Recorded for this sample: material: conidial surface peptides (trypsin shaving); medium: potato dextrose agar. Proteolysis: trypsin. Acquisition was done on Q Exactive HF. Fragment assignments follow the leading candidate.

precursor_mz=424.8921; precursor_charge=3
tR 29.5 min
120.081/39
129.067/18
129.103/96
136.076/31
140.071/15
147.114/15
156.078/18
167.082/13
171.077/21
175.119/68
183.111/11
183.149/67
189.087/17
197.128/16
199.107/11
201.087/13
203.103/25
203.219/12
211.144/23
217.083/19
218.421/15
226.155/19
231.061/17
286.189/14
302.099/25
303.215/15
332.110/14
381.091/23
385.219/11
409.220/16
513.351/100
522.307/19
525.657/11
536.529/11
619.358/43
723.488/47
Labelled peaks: 175.119 is y1, 189.087 is a2, 217.083 is b2, 286.189 is y2-NH3, 302.099 is int DDA, 303.215 is y2, 332.110 is b3, 513.351 is y4, 723.488 is y6
Putative peptide: TDDAM[Oxidation]PIPIKR
Assignment confidence: 99%
Mods: oxidation on M5
Molecular formula: C54H93N15O18S
Calculated monoisotopic mass: 1271.6544 Da
Precursor error: +0.1 ppm
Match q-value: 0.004
Observed mass: 1271.654 Da
Specificity: one end was not made by the enzyme